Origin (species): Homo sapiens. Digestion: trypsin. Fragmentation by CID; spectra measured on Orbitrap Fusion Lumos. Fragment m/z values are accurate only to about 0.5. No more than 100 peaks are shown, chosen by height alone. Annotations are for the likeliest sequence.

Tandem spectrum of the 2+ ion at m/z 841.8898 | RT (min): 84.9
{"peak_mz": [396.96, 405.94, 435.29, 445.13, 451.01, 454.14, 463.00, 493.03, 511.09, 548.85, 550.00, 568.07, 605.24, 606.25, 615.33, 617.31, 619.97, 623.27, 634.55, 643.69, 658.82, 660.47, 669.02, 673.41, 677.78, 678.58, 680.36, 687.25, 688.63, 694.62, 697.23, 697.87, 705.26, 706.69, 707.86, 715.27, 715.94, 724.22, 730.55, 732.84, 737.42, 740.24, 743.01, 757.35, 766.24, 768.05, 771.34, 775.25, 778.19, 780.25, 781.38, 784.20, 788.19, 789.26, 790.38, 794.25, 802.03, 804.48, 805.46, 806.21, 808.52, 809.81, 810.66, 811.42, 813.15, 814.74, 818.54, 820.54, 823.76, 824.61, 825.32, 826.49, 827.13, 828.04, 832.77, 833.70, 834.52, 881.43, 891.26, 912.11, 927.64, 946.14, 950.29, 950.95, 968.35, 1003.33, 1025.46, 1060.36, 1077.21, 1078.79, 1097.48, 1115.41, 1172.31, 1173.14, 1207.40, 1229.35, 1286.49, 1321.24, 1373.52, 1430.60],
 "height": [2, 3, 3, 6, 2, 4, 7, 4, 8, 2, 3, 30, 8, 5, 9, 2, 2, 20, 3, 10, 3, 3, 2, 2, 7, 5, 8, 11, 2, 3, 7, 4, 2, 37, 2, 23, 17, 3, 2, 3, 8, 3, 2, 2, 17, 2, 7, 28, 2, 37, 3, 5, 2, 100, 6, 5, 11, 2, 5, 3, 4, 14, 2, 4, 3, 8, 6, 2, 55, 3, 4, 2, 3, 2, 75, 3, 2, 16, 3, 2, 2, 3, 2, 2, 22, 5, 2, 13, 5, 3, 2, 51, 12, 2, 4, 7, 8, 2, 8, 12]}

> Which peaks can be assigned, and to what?
832.77 -> precursor-H2O++, 1115.41 -> b10, 568.07 -> y7, 715.27 -> y8, 968.35 -> b9, 623.27 -> b4, 766.24 -> a7, 881.43 -> b8, 1060.36 -> y13, 1172.31 -> b11, 1430.60 -> b15, 802.03 -> y9, 737.42 -> b6, 605.24 -> b4-H2O, 1286.49 -> b13, 511.09 -> y6, 680.36 -> b5, 1373.52 -> b14, 697.23 -> y8-H2O, 1229.35 -> b12, 794.25 -> b7, 784.20 -> y9-H2O, 1003.33 -> y12, 1207.40 -> y14, 454.14 -> y5, 396.96 -> y4, 1097.48 -> b10-H2O, 1173.14 -> b11 iso1, 950.29 -> b9-H2O

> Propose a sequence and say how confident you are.
(+304.21)-GGGFGGGSSFGGGSGFS
Estimated confidence: near certain

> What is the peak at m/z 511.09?
The peak at m/z 511.09 is assigned to y6, which represents the last 6 residues (GGSGFS), charge 1+.

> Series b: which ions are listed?
b4, b5, b6, b7, b8, b9, b10, b11, b12, b13, b14 and b15.

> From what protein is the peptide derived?
Keratin, type II cytoskeletal 2 epidermal (KRT2, P35908), residues 93 to 109.